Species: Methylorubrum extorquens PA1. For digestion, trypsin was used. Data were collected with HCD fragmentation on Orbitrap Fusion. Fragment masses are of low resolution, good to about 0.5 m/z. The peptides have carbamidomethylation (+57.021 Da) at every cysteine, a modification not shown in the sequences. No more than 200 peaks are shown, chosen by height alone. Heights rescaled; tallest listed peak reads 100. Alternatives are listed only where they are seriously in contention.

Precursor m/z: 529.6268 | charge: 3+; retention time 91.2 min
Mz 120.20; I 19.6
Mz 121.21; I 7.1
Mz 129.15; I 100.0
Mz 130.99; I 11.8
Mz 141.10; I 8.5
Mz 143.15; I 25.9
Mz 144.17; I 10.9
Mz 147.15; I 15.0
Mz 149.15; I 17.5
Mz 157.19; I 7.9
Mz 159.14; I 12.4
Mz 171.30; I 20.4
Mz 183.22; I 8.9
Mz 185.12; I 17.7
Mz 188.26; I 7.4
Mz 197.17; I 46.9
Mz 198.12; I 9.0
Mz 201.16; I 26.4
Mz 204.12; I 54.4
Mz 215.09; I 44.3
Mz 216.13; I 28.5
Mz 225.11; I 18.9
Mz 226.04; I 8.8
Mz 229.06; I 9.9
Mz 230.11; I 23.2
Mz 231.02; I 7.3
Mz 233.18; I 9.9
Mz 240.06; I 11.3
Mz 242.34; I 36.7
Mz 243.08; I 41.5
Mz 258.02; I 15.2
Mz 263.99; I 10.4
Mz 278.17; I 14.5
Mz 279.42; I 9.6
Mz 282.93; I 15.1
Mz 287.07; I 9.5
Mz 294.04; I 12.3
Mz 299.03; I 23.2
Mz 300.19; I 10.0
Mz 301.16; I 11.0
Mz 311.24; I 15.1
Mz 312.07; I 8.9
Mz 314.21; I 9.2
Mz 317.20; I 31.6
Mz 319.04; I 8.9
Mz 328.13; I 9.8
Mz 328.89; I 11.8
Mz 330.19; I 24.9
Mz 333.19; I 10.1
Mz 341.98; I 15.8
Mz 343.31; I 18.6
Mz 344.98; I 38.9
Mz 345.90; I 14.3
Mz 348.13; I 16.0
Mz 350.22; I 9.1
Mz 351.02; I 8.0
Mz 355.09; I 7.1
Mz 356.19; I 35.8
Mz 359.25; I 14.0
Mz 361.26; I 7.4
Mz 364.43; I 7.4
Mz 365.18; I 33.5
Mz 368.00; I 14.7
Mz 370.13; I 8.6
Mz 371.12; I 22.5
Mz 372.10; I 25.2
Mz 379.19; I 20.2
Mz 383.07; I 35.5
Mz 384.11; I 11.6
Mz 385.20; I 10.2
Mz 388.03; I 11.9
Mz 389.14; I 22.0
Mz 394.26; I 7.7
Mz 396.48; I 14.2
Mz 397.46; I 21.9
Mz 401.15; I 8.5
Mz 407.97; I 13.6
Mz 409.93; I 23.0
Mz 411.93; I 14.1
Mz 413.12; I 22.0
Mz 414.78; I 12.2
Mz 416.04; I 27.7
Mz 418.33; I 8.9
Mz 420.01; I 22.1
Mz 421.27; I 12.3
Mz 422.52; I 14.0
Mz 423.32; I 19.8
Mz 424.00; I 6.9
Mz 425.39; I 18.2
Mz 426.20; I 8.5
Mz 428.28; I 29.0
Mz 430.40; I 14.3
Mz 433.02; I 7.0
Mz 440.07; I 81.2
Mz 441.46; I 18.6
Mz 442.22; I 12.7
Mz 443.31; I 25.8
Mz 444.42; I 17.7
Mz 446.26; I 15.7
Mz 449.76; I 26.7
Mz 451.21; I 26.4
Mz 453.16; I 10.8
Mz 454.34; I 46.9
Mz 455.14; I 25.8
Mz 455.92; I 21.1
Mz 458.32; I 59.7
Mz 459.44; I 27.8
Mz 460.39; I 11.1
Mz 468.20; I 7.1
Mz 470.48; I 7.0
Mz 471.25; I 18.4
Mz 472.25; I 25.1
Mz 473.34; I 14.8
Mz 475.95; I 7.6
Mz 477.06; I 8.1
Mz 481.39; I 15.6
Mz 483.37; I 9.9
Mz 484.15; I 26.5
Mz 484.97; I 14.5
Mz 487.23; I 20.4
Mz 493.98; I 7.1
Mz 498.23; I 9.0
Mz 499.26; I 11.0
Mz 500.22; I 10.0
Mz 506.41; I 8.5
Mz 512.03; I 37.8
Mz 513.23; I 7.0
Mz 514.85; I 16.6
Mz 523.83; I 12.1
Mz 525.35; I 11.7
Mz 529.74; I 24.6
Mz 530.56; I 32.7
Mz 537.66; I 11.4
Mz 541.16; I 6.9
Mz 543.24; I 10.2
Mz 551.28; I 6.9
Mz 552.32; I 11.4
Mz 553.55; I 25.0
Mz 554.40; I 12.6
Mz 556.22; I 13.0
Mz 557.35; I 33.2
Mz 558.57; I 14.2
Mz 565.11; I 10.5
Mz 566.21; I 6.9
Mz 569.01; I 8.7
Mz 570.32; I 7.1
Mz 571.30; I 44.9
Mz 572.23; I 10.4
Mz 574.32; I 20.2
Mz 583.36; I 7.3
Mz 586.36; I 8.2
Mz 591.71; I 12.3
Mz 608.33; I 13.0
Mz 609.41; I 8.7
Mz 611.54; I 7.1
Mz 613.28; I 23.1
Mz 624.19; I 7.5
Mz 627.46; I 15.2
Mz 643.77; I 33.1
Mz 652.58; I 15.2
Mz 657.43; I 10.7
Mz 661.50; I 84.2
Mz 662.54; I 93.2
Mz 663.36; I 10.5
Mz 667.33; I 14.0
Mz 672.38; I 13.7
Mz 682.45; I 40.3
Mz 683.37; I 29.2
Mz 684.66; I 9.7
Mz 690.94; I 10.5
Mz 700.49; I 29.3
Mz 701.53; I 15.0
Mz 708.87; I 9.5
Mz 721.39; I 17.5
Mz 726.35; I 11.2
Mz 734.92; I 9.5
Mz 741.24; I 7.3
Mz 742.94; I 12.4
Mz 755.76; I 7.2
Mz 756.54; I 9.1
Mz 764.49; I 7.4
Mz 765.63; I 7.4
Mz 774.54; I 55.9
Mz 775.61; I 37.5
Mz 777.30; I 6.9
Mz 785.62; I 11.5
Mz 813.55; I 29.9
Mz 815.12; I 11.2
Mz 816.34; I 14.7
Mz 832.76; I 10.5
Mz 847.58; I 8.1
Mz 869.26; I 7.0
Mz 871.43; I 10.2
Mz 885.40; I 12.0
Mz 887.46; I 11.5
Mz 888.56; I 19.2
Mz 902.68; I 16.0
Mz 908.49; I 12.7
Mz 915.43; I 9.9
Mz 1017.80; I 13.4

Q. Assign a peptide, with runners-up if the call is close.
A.
- ELSAAVEILSQELKG [firm]

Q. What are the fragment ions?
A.
y6	661.50
y7	774.54
y2	204.12
b6 or b11++	571.30
a2	215.09
b2	243.08
y3	317.20
b5	472.25
b3	330.19
y5	574.32
y4	446.26
y8	887.46
b4	401.15

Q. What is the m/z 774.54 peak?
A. m/z 774.54 is identified as y7, representing the last 7 residues (LSQELKG), charge 1+.

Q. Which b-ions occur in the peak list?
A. b2, b3, b4 and b5.

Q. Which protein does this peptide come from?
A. Transcriptional regulator (BK022_20170, A0A1S1P221), residues 121 to 135; the same sequence is also encoded elsewhere (other genes: 1).

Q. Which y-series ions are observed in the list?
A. y2, y3, y4, y5, y6, y7 and y8.